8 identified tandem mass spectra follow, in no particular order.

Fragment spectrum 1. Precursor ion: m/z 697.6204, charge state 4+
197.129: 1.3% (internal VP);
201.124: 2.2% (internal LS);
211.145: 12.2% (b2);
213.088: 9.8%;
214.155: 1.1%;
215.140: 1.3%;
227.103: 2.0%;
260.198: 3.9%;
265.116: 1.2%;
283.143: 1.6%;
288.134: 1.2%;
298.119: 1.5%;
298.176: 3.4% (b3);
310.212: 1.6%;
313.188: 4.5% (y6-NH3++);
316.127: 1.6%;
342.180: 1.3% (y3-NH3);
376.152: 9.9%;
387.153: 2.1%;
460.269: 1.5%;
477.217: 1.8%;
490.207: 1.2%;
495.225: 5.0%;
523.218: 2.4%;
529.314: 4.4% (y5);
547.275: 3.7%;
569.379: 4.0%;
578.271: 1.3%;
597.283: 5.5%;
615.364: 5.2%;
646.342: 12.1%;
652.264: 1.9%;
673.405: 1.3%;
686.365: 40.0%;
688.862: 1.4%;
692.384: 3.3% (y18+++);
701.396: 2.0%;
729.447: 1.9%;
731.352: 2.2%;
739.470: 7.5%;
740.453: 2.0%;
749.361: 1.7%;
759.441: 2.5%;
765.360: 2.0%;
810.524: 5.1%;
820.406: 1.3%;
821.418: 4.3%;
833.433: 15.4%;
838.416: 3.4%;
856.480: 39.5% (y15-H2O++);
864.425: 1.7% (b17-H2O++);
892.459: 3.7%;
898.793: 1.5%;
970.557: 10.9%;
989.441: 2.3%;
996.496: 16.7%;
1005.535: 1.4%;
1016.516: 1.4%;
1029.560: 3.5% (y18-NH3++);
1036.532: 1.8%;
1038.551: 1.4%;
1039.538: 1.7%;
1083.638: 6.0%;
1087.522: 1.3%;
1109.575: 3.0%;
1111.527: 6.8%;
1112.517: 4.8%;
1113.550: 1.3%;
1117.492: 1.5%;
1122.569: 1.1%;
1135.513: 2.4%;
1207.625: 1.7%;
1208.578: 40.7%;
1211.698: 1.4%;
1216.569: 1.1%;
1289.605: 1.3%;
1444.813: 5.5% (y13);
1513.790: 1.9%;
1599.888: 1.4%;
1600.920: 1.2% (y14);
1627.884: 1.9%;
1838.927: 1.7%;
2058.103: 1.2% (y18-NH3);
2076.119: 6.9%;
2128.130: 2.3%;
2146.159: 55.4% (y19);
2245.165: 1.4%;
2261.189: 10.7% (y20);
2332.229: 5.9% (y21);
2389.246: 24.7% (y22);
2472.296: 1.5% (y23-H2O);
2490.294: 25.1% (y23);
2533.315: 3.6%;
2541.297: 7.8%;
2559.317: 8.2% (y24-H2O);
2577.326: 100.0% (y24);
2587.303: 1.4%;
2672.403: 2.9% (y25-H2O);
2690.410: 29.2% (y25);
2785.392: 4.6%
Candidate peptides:
1. PLSTGADAPTFERPGFTFRPLAVPSR 90%
Explained intensity: 51%
Protein: Cupin domain protein (SRIMR7_40195, A0ABY3ZIZ9)
Taxon: Streptomyces rimosus
Observed mass: 2786.452 Da

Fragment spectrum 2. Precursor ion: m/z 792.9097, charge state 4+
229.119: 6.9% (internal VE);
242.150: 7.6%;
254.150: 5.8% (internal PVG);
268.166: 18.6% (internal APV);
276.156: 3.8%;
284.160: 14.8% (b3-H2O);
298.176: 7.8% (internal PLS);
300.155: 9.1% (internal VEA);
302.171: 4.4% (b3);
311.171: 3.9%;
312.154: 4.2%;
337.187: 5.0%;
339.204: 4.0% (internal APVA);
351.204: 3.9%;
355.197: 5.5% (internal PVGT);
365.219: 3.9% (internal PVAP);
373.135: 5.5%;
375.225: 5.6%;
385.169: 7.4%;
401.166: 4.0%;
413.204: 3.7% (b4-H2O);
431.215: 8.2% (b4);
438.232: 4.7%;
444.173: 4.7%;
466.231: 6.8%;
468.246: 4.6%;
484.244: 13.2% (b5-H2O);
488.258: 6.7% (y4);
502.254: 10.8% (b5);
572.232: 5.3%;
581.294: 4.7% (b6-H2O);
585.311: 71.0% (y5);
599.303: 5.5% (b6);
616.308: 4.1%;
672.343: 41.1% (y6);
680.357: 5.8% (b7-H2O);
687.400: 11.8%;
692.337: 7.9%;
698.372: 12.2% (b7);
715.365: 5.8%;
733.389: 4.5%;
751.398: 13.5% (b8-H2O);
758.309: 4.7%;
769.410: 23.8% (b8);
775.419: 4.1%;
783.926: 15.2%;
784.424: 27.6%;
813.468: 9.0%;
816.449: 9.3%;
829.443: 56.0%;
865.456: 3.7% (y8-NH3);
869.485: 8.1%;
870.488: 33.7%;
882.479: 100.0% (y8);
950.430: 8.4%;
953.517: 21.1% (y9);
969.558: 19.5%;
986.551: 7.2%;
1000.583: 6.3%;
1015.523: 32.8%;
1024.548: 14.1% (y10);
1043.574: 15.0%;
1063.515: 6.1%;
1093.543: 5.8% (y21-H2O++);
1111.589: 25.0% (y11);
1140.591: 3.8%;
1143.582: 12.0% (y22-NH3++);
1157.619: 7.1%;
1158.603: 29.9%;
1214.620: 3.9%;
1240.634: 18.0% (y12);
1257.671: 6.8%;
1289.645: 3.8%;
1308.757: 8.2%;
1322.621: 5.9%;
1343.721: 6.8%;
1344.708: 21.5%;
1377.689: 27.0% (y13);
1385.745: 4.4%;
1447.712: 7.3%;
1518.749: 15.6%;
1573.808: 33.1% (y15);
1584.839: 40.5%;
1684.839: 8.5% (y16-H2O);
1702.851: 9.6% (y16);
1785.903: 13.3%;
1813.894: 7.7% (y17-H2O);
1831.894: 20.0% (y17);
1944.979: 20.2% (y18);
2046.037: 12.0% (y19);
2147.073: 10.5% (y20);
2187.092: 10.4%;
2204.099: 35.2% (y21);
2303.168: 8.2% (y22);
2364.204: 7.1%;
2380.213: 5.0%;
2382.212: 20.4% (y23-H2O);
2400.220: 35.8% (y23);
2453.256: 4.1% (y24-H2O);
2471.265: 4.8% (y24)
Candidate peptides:
1. TTVEAPVAPVGTTIEEPVHESAAPLSPGQQR 99%
Explained intensity: 57%
Protein: Linear gramicidin synthase subunit B (lgrB1, A0ABY3YSQ8)
Taxon: Streptomyces rimosus
Observed mass: 3167.610 Da

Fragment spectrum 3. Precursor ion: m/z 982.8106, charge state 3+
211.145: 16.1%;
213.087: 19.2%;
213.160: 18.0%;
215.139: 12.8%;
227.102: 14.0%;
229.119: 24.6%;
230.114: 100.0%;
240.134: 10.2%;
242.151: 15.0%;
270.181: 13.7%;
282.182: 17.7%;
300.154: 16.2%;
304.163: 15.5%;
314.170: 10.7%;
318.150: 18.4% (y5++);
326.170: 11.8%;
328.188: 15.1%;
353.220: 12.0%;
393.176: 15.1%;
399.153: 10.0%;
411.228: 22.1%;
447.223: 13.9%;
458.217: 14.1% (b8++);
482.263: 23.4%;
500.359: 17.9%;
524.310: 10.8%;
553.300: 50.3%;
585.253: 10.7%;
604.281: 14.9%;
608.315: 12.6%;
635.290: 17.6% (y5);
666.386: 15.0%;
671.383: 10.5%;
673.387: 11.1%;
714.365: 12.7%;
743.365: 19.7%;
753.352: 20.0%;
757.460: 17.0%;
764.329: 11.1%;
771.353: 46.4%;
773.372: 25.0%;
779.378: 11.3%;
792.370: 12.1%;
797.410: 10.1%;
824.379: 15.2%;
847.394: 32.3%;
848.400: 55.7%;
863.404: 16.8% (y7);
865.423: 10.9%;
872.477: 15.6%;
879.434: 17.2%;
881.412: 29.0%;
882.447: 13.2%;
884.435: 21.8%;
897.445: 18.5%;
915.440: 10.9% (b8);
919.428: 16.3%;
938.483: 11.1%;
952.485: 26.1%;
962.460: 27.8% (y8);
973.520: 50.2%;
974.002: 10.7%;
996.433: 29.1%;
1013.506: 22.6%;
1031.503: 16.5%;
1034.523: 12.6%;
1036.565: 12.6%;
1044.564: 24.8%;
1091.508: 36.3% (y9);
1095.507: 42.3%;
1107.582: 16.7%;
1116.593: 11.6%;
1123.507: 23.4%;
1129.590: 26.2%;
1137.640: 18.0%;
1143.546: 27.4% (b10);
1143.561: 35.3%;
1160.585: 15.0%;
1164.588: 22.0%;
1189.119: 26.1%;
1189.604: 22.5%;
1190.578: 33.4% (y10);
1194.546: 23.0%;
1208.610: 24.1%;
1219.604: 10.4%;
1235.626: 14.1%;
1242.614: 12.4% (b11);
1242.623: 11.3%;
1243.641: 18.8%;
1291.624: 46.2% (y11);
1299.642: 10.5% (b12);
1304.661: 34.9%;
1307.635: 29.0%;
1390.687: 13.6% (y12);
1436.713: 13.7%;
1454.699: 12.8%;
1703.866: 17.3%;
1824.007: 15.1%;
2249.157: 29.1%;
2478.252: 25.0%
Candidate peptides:
1. HIDHPSEVVEVGQEVTVEVLDVDMDR 90%
Explained intensity: 14%
Protein: S1 motif domain-containing protein (SRIMR7_31195, A0ABY3Z946)
Taxon: Streptomyces rimosus
Observed mass: 2945.410 Da

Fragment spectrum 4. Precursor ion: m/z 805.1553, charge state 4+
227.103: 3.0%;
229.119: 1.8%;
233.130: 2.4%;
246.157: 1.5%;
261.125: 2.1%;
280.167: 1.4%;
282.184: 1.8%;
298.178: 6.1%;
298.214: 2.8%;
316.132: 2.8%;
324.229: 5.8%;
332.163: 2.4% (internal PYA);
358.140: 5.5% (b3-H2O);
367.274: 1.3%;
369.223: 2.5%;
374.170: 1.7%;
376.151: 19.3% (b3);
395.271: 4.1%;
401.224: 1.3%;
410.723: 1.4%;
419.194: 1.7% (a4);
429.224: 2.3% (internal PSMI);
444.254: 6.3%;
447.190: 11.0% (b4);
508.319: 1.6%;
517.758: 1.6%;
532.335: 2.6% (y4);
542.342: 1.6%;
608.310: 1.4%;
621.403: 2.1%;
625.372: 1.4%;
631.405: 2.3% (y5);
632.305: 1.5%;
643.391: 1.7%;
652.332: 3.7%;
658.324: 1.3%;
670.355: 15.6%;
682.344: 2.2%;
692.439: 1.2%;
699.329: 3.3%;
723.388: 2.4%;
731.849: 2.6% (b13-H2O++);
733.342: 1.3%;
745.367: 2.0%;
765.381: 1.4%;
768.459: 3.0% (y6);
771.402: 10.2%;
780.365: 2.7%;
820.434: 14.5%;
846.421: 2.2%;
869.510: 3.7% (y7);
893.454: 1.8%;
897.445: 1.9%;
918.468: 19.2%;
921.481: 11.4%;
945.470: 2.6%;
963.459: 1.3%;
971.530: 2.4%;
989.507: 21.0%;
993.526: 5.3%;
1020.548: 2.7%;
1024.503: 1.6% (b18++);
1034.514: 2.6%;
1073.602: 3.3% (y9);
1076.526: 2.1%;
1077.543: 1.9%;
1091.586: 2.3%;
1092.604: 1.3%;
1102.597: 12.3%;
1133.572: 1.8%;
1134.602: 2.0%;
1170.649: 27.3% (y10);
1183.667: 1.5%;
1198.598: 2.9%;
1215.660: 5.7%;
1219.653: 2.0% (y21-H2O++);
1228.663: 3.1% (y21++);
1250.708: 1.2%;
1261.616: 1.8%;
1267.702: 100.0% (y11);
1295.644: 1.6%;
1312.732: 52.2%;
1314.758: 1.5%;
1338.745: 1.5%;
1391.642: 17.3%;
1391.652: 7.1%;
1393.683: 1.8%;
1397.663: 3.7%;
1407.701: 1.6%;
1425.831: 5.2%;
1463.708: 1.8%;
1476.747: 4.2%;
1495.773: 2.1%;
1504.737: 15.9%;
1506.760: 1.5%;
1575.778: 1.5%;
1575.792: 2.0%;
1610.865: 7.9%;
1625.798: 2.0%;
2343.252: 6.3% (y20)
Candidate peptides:
1. DPYAPSMIMVTHHVEEIPPGFTHVLMIR 90%
Explained intensity: 35%
Protein: ABC transporter ATP-binding protein YlmA (ylmA2, A0ABY3Z927)
Taxon: Streptomyces rimosus
Observed mass: 3216.592 Da

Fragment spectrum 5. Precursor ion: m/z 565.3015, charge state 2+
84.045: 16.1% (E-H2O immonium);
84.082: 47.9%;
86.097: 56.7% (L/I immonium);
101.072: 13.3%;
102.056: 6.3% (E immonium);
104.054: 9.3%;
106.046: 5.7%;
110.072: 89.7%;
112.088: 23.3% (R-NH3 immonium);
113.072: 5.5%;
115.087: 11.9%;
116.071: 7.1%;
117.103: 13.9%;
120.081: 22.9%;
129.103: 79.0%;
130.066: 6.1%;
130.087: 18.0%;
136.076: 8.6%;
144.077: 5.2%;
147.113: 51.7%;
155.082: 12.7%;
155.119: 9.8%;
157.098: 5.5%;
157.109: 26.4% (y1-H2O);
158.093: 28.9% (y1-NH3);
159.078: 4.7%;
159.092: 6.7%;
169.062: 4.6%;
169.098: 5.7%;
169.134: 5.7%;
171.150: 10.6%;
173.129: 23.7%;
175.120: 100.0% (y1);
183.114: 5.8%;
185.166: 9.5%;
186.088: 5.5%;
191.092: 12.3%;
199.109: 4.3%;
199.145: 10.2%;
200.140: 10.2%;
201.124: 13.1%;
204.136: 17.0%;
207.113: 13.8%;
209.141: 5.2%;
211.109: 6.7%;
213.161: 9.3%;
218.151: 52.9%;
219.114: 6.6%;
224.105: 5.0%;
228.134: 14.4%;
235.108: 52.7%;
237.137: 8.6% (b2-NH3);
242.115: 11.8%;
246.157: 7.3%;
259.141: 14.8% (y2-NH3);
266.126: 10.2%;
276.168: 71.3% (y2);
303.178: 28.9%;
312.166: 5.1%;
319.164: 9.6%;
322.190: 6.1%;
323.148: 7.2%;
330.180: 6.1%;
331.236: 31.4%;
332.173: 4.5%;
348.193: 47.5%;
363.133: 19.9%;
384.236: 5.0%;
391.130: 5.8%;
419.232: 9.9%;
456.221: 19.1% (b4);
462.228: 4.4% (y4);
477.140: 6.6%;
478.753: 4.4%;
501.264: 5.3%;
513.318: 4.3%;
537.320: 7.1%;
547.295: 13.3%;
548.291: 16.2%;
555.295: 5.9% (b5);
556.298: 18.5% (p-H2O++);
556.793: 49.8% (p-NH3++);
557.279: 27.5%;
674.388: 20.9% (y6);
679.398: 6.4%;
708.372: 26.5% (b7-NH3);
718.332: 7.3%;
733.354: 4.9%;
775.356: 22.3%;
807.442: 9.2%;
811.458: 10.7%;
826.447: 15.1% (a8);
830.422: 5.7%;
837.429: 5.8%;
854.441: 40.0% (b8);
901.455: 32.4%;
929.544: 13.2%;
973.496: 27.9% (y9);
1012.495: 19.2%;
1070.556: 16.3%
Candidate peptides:
1. RPSDVLGETR 99%
Explained intensity: 33%
Protein: Ribosomal protein uS12 methylthiotransferase RimO (rimO, A0ABY3YWY8)
Taxon: Streptomyces rimosus
Observed mass: 1128.588 Da

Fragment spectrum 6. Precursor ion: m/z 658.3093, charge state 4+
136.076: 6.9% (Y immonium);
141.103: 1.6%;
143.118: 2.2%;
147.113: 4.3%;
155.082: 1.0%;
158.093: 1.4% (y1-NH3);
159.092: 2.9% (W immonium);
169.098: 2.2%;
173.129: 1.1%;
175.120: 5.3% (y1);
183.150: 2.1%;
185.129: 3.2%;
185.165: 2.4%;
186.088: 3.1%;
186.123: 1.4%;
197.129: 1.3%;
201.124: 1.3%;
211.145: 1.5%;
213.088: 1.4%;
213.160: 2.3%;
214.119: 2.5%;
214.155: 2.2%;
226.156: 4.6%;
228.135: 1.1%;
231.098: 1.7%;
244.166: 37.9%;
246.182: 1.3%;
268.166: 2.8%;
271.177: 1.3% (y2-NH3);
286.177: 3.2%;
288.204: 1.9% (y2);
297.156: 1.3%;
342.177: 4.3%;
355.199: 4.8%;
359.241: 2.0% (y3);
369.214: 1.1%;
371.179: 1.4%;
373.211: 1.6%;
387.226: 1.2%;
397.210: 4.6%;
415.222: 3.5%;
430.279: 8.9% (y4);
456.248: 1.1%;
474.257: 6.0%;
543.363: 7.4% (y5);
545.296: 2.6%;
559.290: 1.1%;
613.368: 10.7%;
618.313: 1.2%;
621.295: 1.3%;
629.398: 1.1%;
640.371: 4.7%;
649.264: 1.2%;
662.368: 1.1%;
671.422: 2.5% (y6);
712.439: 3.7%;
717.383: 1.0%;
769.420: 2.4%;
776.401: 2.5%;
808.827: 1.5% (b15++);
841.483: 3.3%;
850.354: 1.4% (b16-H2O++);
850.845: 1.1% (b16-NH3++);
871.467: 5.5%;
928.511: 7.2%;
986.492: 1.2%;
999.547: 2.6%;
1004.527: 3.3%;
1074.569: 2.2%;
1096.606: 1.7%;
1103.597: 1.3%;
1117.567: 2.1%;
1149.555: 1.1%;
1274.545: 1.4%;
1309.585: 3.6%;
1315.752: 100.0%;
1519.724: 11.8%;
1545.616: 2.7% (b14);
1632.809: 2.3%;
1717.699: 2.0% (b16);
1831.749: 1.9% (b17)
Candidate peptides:
1. YGWDSAHGGRPDMDATNQQIAAIR 90%
Explained intensity: 14%
Protein: DUF4232 domain-containing protein (SRIMR7_00385, A0ABY3YSH2)
Taxon: Streptomyces rimosus
Observed mass: 2629.208 Da

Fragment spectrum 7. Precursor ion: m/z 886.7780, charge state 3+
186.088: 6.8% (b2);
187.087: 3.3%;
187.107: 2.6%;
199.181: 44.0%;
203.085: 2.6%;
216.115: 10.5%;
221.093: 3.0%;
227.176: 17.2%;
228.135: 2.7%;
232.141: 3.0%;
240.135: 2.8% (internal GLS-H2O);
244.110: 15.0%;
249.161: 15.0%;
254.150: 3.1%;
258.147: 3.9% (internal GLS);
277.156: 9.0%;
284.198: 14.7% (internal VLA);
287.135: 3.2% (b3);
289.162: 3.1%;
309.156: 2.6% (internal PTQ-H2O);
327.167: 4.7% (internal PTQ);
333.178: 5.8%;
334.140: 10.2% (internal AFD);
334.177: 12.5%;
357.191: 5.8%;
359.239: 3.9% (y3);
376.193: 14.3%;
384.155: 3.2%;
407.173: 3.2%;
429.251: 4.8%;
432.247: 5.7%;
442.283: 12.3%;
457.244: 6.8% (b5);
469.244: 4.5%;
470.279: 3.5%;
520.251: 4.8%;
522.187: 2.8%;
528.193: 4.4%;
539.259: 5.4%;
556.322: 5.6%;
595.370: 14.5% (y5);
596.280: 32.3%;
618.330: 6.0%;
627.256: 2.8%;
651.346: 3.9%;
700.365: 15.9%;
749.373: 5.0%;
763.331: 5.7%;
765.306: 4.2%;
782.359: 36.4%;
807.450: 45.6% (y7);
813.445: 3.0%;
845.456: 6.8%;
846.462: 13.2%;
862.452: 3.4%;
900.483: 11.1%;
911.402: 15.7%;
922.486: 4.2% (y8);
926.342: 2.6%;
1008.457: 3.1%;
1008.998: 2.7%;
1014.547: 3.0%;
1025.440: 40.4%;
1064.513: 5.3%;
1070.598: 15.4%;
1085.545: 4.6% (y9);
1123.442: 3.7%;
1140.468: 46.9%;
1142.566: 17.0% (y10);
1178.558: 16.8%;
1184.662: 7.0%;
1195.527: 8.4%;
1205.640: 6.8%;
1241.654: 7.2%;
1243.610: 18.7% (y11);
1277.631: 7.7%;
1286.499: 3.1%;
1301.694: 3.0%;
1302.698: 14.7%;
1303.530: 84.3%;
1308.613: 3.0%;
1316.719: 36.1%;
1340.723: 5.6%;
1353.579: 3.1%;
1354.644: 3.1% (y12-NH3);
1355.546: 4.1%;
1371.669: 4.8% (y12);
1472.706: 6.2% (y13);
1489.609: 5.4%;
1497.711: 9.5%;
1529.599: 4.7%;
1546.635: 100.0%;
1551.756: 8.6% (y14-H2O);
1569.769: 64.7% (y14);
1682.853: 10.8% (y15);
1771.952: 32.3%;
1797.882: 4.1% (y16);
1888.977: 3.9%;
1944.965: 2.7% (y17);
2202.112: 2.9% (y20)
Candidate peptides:
1. GQTGLSVAFDLPTQTGYDPDHVLAR 99%
Explained intensity: 23%
Protein: Methylmalonyl-CoA mutase (scpA1, A0ABY3YWQ3)
Taxon: Streptomyces rimosus
Observed mass: 2657.312 Da

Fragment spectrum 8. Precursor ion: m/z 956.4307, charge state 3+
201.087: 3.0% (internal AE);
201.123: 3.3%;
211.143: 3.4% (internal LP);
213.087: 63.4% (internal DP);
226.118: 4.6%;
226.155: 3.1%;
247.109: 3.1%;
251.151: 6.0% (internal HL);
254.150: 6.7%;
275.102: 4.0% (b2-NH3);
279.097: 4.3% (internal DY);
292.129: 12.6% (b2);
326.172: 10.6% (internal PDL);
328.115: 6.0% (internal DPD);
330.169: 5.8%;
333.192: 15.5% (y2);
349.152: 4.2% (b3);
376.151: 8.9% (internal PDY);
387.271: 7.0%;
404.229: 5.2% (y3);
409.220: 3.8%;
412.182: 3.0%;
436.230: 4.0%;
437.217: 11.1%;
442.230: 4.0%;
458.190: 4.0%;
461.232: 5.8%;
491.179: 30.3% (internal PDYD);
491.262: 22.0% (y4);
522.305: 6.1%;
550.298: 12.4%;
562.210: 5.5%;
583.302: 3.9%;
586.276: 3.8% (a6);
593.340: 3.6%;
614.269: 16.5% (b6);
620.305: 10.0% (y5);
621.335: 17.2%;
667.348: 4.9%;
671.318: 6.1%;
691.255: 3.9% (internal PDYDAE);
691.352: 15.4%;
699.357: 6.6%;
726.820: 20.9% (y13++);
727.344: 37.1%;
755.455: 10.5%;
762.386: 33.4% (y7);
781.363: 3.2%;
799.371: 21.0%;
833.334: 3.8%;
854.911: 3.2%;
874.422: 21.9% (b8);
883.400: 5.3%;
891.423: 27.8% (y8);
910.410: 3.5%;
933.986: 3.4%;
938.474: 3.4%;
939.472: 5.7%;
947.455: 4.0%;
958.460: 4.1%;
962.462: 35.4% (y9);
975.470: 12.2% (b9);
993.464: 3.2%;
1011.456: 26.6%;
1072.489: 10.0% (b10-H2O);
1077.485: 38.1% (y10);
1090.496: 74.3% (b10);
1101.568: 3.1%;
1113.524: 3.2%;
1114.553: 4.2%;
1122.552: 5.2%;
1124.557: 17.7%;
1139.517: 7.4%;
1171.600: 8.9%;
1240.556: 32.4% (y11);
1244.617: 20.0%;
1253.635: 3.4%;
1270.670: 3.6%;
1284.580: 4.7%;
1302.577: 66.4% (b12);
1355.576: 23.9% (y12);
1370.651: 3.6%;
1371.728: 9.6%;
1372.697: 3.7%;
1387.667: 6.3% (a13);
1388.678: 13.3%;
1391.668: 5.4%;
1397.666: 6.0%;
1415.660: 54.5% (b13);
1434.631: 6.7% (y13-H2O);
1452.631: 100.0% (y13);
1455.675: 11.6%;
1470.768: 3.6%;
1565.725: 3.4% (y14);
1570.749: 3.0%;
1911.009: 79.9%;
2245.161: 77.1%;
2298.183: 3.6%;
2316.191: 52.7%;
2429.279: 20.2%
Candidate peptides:
1. YQGAGHLFTDPDLPDYDAEAAESAWK 99%
Explained intensity: 55%
Protein: Dienelactone hydrolase family protein (SRIMR7_30695, A0ABY3Z904)
Taxon: Streptomyces rimosus
Observed mass: 2866.270 Da

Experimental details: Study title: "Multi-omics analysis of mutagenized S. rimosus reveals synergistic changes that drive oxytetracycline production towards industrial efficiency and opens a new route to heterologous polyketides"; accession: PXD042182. Taxonomy: Streptomyces rimosus subsp. rimosus. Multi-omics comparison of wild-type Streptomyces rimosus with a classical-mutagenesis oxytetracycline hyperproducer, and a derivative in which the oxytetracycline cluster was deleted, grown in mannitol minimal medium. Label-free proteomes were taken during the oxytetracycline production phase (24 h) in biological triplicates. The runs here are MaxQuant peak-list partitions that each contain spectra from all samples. The protease used was trypsin. Mass spectrometer: Q Exactive HF. The peak lists were processed by MaxQuant, which moves fragments of known charge to their 1+ m/z.